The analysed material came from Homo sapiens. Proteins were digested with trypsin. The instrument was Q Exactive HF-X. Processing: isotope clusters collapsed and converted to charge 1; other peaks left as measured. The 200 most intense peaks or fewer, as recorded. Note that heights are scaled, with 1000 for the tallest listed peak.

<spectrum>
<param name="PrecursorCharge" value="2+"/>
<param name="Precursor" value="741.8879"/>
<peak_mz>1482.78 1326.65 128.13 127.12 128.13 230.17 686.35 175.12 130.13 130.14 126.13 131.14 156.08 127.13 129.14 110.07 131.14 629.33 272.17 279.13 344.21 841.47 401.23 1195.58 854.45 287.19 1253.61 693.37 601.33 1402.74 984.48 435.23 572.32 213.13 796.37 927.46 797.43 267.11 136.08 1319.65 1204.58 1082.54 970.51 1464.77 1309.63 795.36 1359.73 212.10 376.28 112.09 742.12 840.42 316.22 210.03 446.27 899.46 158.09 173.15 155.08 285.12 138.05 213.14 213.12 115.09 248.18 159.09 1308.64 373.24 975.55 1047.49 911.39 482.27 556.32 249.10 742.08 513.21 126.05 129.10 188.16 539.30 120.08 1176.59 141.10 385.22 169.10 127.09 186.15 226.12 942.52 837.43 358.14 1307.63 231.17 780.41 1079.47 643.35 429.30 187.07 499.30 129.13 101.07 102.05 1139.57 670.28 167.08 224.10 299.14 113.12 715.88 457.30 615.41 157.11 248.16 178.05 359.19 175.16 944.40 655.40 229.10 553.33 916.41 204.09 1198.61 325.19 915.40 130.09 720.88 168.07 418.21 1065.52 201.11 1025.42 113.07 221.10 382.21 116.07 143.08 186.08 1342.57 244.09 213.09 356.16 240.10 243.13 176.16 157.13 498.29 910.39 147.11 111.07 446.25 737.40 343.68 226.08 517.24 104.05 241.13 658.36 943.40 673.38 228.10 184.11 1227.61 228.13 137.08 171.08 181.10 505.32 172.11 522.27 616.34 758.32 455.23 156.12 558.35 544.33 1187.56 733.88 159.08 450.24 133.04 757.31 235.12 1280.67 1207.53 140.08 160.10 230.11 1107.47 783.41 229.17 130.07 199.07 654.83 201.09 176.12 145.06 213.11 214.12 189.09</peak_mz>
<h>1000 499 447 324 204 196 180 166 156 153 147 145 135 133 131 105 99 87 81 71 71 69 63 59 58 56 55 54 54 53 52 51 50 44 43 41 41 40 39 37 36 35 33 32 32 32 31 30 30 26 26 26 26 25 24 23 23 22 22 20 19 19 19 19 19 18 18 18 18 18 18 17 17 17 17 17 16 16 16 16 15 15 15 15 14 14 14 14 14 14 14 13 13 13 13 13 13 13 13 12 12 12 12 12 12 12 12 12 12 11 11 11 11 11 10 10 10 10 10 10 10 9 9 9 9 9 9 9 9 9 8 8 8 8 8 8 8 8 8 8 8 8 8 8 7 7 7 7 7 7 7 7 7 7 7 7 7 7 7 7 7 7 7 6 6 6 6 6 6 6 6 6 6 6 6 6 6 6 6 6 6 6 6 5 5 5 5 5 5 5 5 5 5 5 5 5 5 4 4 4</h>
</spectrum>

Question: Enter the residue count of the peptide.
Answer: 14 amino acid residues.

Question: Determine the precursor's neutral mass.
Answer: The value is 1481.761 Da, the product of (m/z − 1.00728) and 2.

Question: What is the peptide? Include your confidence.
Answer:
* [TMT6plex]-GGGPMGPGSGPNLR: 0.99

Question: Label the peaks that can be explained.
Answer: y1 = 175.12, y4 = 499.30, y5 = 556.32, y6 = 643.35, y8 = 797.43, y9 = 854.45, y11 = 1082.54, y12 = 1139.57, b1 = 287.19, b2 = 344.21, b3 = 401.23, b4 = 498.29, b5 = 629.33, b6 = 686.35, b7 = 783.41, b8 = 840.42, b9 = 927.46, b10 = 984.48, b12 = 1195.58, y1-H2O = 157.11, y1-NH3 = 158.09, y3-NH3 = 385.22, y4-NH3 = 482.27, y5-NH3 = 539.30, y8-NH3 = 780.41, y9-NH3 = 837.43, y11-NH3 = 1065.52, a2 = 316.22, a3 = 373.24, a5 = 601.33, a6 = 658.36, a9 = 899.46, precursor = 1482.78, internal GGP = 212.10, internal GPGS = 299.14, internal PNL = 325.19, internal SGPN = 356.16, internal GPNL = 382.21, immonium M = 104.05, immonium R-NH3 = 112.09, cleaved tag = 230.17, reporter ion = 126.13, reporter ion = 127.12, reporter ion = 127.13, reporter ion = 128.13, reporter ion = 128.13, reporter ion = 129.13, reporter ion = 129.14, reporter ion = 130.13, reporter ion = 130.14, reporter ion = 131.14, reporter ion = 131.14, y1+i = 176.12, internal GGP+i = 213.11, cleaved tag+i = 231.17

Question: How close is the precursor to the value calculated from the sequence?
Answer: theoretical_mz=741.8879; error=0.0 ppm.

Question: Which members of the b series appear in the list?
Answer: b1, b2, b3, b4, b5, b6, b7, b8, b9, b10 and b12.

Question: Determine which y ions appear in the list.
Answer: y1, y4, y5, y6, y8, y9, y11 and y12.

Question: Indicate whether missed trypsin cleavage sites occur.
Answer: None were missed.